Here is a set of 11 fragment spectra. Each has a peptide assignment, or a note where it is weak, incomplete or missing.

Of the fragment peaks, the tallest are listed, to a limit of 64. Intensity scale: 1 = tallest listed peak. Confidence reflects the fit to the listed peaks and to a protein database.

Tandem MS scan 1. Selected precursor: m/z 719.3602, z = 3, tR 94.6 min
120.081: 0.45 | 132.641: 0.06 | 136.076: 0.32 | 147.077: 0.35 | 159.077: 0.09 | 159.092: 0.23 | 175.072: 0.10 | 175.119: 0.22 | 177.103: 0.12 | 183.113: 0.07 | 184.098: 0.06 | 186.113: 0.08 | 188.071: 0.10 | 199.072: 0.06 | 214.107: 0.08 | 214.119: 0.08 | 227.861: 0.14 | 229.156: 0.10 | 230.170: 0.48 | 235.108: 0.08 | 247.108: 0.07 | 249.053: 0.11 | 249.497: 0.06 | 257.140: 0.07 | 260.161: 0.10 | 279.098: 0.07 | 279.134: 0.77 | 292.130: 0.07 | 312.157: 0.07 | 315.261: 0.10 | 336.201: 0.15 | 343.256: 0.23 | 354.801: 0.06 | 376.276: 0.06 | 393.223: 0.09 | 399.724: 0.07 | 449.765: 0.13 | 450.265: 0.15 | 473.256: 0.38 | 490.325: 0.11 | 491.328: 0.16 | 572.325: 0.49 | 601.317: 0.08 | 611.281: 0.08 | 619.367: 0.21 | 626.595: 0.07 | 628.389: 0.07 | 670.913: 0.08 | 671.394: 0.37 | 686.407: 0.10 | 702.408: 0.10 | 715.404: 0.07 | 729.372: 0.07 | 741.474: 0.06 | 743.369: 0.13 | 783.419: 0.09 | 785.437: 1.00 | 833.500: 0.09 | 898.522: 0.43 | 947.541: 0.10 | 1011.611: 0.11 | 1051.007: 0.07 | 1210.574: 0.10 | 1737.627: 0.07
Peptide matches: {"[TMT6plex]-NEVVNLLESAGFSSSNPY": "probable"}
Elemental formula: C92[13C]4H147N22[15N]O33 | Precursor mass error: -2.2 ppm | Explained intensity: 54% | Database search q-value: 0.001
Peaks accounted for: y2+ +PY = 279.134 | b2+ +[TMT6plex]-NE = 473.256 | b3+ +V = 572.325 | b4+ +V = 671.394 | b5+ +N = 785.437 | b6+ +L = 898.522 | b7+ +L = 1011.611 | int SS-CO = 147.077 | int SA = 159.077 | int SS = 175.072 | int VN = 214.119 | int FS = 235.108 | int GFS = 292.130 | immonium F = 120.081 | immonium Y = 136.076 | tag ion = 230.170

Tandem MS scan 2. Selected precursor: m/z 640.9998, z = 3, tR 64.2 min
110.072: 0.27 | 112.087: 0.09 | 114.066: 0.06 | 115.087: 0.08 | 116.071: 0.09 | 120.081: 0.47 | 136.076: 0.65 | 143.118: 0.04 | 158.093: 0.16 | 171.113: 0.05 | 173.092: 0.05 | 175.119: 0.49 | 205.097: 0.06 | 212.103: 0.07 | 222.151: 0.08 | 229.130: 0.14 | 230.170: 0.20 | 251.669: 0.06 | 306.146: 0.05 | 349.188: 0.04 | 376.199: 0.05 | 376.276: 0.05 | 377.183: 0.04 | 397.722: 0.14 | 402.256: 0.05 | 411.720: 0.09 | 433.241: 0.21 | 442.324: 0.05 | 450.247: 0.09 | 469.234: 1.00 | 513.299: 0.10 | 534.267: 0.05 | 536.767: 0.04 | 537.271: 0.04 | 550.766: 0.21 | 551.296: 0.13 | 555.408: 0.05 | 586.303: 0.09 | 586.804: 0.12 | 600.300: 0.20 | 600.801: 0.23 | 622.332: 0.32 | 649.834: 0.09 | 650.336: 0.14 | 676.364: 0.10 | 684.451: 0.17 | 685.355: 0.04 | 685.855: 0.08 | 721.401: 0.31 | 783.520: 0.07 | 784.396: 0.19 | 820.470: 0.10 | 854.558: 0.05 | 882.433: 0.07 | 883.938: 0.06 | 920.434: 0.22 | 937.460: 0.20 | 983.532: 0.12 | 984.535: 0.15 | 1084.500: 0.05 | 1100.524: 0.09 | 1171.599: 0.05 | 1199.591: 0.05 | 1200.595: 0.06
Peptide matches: {"[TMT6plex]-GRSYEDYVVATGFAR as its M+1 isotope": "secure"}
Elemental formula: C83[13C]4H131N22[15N]O26 | Explained intensity: 76% | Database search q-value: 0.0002
Peaks accounted for: y1+ +R = 175.119 | y4+ +GFA = 450.247 | y5+ +T = 551.296 | y6+ +A = 622.332 | y7+ +V = 721.401 | y8+ +V = 820.470 | y9+ +Y = 983.532 | b2++ +[TMT6plex]-GR = 222.151 | b5++ +SYE = 411.720 | b6+ +D = 937.460 | b6++ = 469.234 | b7+ +Y = 1100.524 | b7++ = 550.766 | b8+ +V = 1199.591 | b8++ = 600.300 | b9++ +V = 649.834 | b10++ +A = 685.355 | y1-NH3+ = 158.093 | y2-NH3+ = 229.130 | y3-NH3+ = 376.199 | y5-NH3+ = 534.267 | b3-NH3+ = 513.299 | b4-NH3+ = 676.364 | b6-NH3+ = 920.434 | a8+ = 1171.599 | int VA-CO = 143.118 | int VA = 171.113 | int AT = 173.092 | int GF = 205.097 | int TGF = 306.146 | int ATGF = 377.183 | immonium R-NH3 = 112.087 | immonium F = 120.081 | immonium Y = 136.076 | tag ion = 230.170 | b8++ M+1 = 600.801 | b9++ M+1 = 650.336 | b10++ M+1 = 685.855 | y9+ M+1 = 984.535 | b8+ M+1 = 1200.595

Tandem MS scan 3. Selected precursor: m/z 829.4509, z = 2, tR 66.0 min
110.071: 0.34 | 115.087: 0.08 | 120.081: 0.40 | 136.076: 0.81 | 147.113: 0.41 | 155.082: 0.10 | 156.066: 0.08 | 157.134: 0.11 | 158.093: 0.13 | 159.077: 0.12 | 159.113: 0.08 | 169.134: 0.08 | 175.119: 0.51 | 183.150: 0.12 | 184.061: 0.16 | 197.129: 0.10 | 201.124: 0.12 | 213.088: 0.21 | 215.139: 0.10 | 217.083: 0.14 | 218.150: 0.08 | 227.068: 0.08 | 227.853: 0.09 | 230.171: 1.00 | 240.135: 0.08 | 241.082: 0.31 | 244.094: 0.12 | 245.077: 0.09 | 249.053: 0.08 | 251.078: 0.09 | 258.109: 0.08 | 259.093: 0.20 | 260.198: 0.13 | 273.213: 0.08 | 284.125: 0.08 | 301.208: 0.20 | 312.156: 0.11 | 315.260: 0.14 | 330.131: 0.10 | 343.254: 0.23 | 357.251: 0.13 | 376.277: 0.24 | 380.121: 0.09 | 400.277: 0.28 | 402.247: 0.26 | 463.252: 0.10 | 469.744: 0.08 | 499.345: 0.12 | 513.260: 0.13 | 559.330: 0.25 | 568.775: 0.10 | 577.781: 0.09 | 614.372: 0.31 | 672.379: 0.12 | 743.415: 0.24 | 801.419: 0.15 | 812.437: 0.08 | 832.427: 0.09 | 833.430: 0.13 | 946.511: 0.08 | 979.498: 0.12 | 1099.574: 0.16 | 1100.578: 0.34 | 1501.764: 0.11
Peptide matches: {"[TMT6plex]-LTN[Deamidated]SEGIPVDNLR": "uncertain"}
Peaks accounted for: y1+ +R = 175.119 | y3+ +NL = 402.247 | y10+ = 1099.574 | b1+ +[TMT6plex]-L = 343.254 | b3+ +TN[Deamidated] = 559.330 | b6+ +SEG = 832.427 | y1-NH3+ = 158.093 | a1+ = 315.260 | tag ion = 230.171

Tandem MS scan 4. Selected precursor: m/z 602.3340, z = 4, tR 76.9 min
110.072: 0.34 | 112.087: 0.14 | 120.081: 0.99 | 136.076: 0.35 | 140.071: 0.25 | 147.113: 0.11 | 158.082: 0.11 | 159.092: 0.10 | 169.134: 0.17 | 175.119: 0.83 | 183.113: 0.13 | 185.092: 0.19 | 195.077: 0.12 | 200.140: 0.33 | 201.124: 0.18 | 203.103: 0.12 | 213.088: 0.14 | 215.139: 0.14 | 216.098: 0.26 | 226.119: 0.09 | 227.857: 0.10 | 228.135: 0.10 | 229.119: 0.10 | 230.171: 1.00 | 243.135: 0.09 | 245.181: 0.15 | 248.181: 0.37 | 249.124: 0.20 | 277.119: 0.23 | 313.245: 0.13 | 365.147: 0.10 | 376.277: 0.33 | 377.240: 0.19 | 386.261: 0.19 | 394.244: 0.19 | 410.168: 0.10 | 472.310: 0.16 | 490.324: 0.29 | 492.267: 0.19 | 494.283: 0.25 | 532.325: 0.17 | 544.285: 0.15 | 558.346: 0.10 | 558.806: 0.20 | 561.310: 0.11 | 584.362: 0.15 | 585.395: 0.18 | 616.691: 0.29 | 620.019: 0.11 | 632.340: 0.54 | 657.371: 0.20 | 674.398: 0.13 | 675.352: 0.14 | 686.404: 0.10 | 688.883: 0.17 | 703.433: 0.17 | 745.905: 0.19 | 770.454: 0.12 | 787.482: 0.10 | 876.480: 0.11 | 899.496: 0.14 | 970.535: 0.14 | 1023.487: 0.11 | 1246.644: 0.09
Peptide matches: {"ETTNIK[TMT6plex]NIFEAELLETRR": "secure"}
Elemental formula: C102[13C]4H177N28[15N]O34 | Precursor mass error: -2.0 ppm | Explained intensity: 47% | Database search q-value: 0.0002
Peaks accounted for: y1+ +R = 175.119 | y4+ +ETR = 561.310 | y5+ +L = 674.398 | y6+ +L = 787.482 | y6++ = 394.244 | y8++ +AE = 494.283 | y9++ +E = 558.806 | y10++ +F = 632.340 | y11++ +I = 688.883 | y13+++ +K[TMT6plex]N = 616.691 | b11++ = 745.905 | y4-NH3+ = 544.285 | y5-NH3+ = 657.371 | y6-NH3+ = 770.454 | y8-NH3+ = 970.535 | y10-NH3+ = 1246.644 | b2-H2O+ = 213.088 | a2+ = 203.103 | int NIK[TMT6plex] = 585.395 | immonium R-NH3 = 112.087 | immonium F = 120.081 | tag ion = 230.171

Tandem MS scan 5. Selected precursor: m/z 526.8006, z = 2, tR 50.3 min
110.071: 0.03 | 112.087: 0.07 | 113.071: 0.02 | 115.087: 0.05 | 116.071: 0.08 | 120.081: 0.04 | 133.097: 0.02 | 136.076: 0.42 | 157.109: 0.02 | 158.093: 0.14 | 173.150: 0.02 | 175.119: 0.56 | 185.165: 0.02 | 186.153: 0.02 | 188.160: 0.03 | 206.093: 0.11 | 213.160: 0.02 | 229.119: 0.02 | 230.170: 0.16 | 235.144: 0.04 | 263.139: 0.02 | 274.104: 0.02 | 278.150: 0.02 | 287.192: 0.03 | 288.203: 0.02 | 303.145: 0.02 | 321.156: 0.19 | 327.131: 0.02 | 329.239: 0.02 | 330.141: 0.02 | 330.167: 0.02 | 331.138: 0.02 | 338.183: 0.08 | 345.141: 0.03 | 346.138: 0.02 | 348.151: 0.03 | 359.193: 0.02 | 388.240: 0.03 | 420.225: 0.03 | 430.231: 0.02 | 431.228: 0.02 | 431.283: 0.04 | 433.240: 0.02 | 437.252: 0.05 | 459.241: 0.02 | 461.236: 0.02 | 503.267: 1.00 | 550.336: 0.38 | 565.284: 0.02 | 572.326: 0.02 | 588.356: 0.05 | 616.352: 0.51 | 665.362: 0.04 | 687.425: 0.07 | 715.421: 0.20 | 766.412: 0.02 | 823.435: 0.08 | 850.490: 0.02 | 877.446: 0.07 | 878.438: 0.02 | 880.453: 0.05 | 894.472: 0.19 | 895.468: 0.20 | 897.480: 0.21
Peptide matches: {"[TMT6plex]-GTDIVYR": "secure"}
Elemental formula: C44[13C]4H78N11[15N]O14 | Precursor mass error: +0.1 ppm | Explained intensity: 72% | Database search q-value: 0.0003
Peaks accounted for: y1+ +R = 175.119 | y2+ +Y = 338.183 | y3+ +V = 437.252 | y4+ +I = 550.336 | y5+ +D = 665.362 | y6+ +T = 766.412 | b1+ +[TMT6plex]-G = 287.192 | b2+ +T = 388.240 | b3+ +D = 503.267 | b4+ +I = 616.352 | b5+ +V = 715.421 | y1-H2O+ = 157.109 | y1-NH3+ = 158.093 | y2-NH3+ = 321.156 | y3-NH3+ = 420.225 | a4+ = 588.356 | a5+ = 687.425 | int IV-CO = 185.165 | int IV = 213.160 | int DI = 229.119 | int VY-CO = 235.144 | int VY = 263.139 | int TDI = 330.167 | immonium R-NH3 = 112.087 | immonium Y = 136.076 | tag ion = 230.170

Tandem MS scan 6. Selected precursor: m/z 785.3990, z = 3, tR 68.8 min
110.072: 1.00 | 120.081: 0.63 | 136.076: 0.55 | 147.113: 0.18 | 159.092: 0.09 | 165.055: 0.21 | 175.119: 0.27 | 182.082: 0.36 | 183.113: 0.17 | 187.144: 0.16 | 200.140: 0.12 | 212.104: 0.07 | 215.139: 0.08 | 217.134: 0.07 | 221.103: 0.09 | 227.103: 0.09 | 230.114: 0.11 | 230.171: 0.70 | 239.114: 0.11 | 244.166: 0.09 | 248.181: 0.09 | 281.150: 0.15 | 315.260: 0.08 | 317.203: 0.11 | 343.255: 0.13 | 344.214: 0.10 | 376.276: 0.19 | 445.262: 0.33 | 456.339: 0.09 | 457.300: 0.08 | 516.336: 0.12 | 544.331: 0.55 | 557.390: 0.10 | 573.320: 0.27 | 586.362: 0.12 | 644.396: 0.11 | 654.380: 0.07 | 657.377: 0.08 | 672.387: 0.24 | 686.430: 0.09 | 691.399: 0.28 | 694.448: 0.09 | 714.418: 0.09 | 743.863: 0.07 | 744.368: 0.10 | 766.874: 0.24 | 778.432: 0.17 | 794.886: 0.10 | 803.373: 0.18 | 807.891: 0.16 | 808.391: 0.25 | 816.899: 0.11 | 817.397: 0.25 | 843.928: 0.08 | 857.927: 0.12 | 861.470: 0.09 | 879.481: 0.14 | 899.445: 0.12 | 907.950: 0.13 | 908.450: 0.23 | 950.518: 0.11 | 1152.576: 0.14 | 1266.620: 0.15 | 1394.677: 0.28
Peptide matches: {"[TMT6plex]-SQVFSTASDNQHTVTIQVY": "secure"}
Elemental formula: C100[13C]4H161N26[15N]O35 | Precursor mass error: -0.1 ppm | Explained intensity: 60% | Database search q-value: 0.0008
Peaks accounted for: y1+ +Y = 182.082 | y2+ +V = 281.150 | b1+ +[TMT6plex]-S = 317.203 | b2+ +Q = 445.262 | b3+ +V = 544.331 | b4+ +F = 691.399 | b5+ +S = 778.432 | b6+ +T = 879.481 | b7+ +A = 950.518 | b9+ +SD = 1152.576 | b10+ +N = 1266.620 | b11+ +Q = 1394.677 | b13++ +HT = 816.899 | b6-H2O+ = 861.470 | b13-H2O++ = 807.891 | b15-H2O++ = 907.950 | b15-NH3++ = 908.450 | a3+ = 516.336 | int TI-CO = 187.144 | int TI = 215.139 | int HT-H2O = 221.103 | int HT = 239.114 | immonium H = 110.072 | immonium F = 120.081 | immonium Y = 136.076 | tag ion = 230.171 | b13-H2O++ M+1 = 808.391

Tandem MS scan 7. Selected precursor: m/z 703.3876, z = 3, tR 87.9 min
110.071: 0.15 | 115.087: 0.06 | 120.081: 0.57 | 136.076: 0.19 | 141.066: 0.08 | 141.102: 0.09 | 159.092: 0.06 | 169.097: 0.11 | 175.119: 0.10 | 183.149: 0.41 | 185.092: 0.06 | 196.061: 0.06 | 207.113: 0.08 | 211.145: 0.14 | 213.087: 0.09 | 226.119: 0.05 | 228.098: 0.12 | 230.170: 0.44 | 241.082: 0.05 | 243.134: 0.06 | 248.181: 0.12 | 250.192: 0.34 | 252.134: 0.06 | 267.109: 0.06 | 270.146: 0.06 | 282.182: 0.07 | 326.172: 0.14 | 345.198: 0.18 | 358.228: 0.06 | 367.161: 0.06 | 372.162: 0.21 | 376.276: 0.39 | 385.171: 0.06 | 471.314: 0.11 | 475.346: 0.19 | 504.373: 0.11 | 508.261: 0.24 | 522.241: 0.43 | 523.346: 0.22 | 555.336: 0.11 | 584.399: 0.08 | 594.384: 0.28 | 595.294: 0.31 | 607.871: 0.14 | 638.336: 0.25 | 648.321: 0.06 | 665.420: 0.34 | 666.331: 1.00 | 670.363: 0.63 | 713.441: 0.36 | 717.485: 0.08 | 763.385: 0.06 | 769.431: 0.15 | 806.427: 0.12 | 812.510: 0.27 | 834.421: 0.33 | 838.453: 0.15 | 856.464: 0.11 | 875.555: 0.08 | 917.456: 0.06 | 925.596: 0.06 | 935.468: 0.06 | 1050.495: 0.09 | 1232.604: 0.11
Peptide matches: {"[TMT6plex]-DPLDVSFNDPIAAFK[TMT6plex] as its M+1 isotope": "secure"}
Elemental formula: C92[13C]8H153N19[15N]2O28 | Explained intensity: 35% | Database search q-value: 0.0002
Peaks accounted for: y1+ +K[TMT6plex] = 376.276 | y2+ +F = 523.346 | y3+ +A = 594.384 | y4+ +A = 665.420 | y6+ +PI = 875.555 | b1+ +[TMT6plex]-D = 345.198 | b3+ +PL = 555.336 | b4+ +D = 670.363 | b5+ +V = 769.431 | b6+ +S = 856.464 | b9+ +FND = 1232.604 | b6-H2O+ = 838.453 | int PIA = 282.182 | int PLD = 326.172 | immonium F = 120.081 | tag ion = 230.170

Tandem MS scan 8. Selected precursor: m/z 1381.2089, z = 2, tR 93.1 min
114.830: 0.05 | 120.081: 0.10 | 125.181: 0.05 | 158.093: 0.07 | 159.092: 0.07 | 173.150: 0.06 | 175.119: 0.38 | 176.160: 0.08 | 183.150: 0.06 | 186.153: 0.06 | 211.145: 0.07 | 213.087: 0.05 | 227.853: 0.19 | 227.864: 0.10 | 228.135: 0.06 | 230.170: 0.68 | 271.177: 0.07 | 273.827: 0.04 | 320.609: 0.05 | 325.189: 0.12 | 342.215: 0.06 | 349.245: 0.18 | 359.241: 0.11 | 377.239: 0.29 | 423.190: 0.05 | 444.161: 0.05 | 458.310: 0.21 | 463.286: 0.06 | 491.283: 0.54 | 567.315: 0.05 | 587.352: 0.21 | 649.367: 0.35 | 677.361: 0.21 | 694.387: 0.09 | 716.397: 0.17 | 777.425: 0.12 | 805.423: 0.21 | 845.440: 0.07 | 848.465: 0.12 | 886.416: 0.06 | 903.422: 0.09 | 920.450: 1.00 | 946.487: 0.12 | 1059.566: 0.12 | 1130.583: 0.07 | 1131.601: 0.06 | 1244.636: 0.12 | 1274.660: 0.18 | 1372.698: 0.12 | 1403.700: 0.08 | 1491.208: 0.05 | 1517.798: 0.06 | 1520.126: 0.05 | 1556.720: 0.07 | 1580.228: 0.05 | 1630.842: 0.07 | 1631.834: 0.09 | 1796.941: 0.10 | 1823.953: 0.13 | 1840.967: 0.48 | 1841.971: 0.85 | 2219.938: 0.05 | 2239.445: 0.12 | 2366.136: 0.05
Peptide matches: {"[TMT6plex]-FNWQDPLNLESQLTEEEVAIR as its M+1 isotope": "secure"}
Elemental formula: C120[13C]4H191N30[15N]O40 | Explained intensity: 82% | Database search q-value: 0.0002
Peaks accounted for: y1+ +R = 175.119 | y3+ +AI = 359.241 | y4+ +V = 458.310 | y5+ +E = 587.352 | y6+ +E = 716.397 | y7+ +E = 845.440 | y8+ +T = 946.487 | y9+ +L = 1059.566 | y11+ +SQ = 1274.660 | y12+ +E = 1403.700 | y14+ +NL = 1630.842 | y16+ +PL = 1840.967 | b1+ +[TMT6plex]-F = 377.239 | b2+ +N = 491.283 | b3+ +W = 677.361 | b4+ +Q = 805.423 | b5+ +D = 920.450 | b7+ +PL = 1130.583 | b8+ +N = 1244.636 | y1-NH3+ = 158.093 | y2-NH3+ = 271.177 | y3-NH3+ = 342.215 | y16-NH3+ = 1823.953 | b5-NH3+ = 903.422 | b13-H2O+ = 1796.941 | a1+ = 349.245 | a2+ = 463.286 | a3+ = 649.367 | a4+ = 777.425 | int PL-CO = 183.150 | int PL = 211.145 | int DP = 213.087 | int LN = 228.135 | int PLN = 325.189 | int PLNLE = 567.315 | immonium F = 120.081 | immonium W = 159.092 | tag ion = 230.170 | y14+ M+1 = 1631.834 | y16+ M+1 = 1841.971

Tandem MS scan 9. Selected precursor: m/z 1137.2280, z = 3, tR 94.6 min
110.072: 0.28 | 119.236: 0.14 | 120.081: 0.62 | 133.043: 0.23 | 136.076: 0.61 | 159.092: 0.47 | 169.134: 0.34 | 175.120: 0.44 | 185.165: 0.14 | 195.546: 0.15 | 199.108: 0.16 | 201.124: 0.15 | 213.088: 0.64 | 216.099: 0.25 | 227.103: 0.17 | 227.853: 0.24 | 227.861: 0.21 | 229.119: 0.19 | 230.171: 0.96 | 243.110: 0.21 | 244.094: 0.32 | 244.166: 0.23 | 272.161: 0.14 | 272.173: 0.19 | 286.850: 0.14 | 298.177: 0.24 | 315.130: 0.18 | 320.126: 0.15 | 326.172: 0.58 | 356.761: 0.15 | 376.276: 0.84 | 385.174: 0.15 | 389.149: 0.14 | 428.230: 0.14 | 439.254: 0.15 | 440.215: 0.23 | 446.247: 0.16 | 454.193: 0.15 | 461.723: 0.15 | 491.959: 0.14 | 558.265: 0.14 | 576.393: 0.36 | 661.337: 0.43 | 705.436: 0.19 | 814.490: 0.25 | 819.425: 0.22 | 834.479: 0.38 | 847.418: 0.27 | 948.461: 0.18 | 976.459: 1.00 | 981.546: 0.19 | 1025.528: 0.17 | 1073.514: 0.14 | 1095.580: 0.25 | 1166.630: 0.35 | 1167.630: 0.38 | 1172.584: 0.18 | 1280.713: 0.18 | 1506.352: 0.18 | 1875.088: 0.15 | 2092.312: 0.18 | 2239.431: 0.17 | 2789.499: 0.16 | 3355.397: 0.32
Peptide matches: {"[TMT6plex]-SENTWEPVENLDC[Carbamidomethyl]PDLIANFEESLK[TMT6plex] as its M+2 isotope": "favoured", "[TMT6plex]-SENTWEPVEN[Deamidated]LDC[Carbamidomethyl]PDLIANFEESLK[TMT6plex] as its M+1 isotope": "outside chance"}
Deamidation and a 13C precursor both add about 1 Da.
Peaks accounted for (best match): y1+ +K[TMT6plex] = 376.276 | y3+ +SL = 576.393 | y4+ +E = 705.436 | y5+ +E = 834.479 | y6+ +F = 981.546 | y8+ +AN = 1166.630 | b2+ +[TMT6plex]-SE = 446.247 | b4+ +NT = 661.337 | b5+ +W = 847.418 | b6+ +E = 976.459 | b7+ +P = 1073.514 | b8+ +V = 1172.584 | a5+ = 819.425 | a6+ = 948.461 | int EPV = 326.172 | int LDC[Carbamidomethyl] = 389.149 | int PDLI = 439.254 | int PVEN = 440.215 | immonium F = 120.081 | immonium C(cam) = 133.043 | immonium W = 159.092 | tag ion = 230.171 | y8+ M+1 = 1167.630

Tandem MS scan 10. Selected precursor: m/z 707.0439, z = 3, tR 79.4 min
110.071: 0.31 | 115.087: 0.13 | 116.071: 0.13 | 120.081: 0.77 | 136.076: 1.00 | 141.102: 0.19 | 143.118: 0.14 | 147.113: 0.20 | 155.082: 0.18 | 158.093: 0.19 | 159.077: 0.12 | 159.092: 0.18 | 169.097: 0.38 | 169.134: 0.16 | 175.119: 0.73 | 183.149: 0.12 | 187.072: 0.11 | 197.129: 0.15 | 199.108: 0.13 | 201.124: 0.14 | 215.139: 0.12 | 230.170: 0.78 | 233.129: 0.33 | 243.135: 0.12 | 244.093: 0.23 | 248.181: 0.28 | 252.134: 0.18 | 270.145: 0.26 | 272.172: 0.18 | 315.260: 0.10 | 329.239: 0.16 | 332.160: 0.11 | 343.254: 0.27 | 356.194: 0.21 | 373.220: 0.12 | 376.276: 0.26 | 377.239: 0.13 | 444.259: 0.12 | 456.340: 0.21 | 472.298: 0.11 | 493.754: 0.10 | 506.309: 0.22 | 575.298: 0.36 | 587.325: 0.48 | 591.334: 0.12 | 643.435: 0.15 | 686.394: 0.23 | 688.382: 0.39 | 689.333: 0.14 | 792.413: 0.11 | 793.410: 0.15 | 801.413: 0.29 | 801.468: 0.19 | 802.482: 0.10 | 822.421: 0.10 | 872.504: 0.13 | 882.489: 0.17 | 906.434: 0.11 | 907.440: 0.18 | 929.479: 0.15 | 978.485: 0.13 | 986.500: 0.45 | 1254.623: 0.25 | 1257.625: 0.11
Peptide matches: {"[TMT6plex]-LEDVDQGPYAIIMAPTR as its M+1 isotope": "secure"}
Elemental formula: C91[13C]4H153N22[15N]O29S | Explained intensity: 47% | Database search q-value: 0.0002
Peaks accounted for: y1+ +R = 175.119 | y3+ +PT = 373.220 | y4+ +A = 444.259 | y5+ +M = 575.298 | y6+ +I = 688.382 | y7+ +I = 801.468 | y8+ +A = 872.504 | b1+ +[TMT6plex]-L = 343.254 | b2+ +E = 472.298 | b3+ +D = 587.325 | b4+ +V = 686.394 | b5+ +D = 801.413 | b6+ +Q = 929.479 | b7+ +G = 986.500 | y1-NH3+ = 158.093 | y3-NH3+ = 356.194 | a1+ = 315.260 | int APT-H2O = 252.134 | int APT = 270.145 | int PYA = 332.160 | immonium Y = 136.076 | tag ion = 230.170

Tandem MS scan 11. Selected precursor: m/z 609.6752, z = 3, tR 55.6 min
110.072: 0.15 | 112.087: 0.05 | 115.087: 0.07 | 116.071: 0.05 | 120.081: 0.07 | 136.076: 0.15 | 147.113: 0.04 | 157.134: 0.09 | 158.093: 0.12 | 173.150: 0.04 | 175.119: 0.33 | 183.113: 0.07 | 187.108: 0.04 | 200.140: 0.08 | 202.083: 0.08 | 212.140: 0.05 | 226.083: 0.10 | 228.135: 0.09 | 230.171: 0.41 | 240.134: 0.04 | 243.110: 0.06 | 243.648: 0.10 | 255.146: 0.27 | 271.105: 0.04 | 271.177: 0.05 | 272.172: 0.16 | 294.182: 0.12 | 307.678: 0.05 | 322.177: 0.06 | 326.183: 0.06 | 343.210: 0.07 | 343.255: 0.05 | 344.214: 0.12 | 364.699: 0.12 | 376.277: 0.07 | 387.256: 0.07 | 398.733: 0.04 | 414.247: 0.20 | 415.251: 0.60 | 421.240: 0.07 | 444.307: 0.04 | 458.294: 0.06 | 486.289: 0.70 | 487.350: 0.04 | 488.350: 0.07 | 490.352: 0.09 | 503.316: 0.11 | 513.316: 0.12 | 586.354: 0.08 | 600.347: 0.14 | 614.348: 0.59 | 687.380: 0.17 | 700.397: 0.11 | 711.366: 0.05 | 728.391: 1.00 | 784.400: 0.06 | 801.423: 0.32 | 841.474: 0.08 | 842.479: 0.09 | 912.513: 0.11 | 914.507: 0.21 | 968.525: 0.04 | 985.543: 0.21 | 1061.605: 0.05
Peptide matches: {"[TMT6plex]-NAAQNIALNSSVAAPR as its M+1 isotope": "secure"}
Elemental formula: C74[13C]4H133N24[15N]O25 | Explained intensity: 78% | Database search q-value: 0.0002
Peaks accounted for: y1+ +R = 175.119 | y2+ +P = 272.172 | y3+ +A = 343.210 | y4+ +A = 414.247 | y5+ +V = 513.316 | y6+ +S = 600.347 | y7+ +S = 687.380 | y8+ +N = 801.423 | y9+ +L = 914.507 | y10+ +A = 985.543 | b1+ +[TMT6plex]-N = 344.214 | b2+ +A = 415.251 | b3+ +A = 486.289 | b4+ +Q = 614.348 | b5+ +N = 728.391 | b6+ +I = 841.474 | b7+ +A = 912.513 | y1-NH3+ = 158.093 | y2-NH3+ = 255.146 | y3-NH3+ = 326.183 | y8-NH3+ = 784.400 | y10-NH3+ = 968.525 | b5-NH3+ = 711.366 | a2+ = 387.256 | a3+ = 458.294 | a4+ = 586.354 | a5+ = 700.397 | int SV = 187.108 | int NI-CO = 200.140 | int NS = 202.083 | int NI = 228.135 | int AAP = 240.134 | int QN = 243.110 | immonium R-NH3 = 112.087 | tag ion = 230.171 | b6+ M+1 = 842.479

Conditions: Material from Drosophila melanogaster was analysed. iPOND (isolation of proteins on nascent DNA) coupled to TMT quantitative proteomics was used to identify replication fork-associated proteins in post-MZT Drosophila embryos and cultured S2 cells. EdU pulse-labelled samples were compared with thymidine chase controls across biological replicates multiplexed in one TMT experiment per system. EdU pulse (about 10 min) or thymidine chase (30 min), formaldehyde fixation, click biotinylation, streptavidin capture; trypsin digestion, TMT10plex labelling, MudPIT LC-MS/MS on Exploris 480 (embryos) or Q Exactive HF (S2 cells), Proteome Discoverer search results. Recorded for this sample: extract: iPOND streptavidin pull-down of EdU-labelled nascent chromatin; multiplexed conditions: EdU pulse and thymidine chase replicates. Digested with trypsin. Fragmentation was carried out by HCD.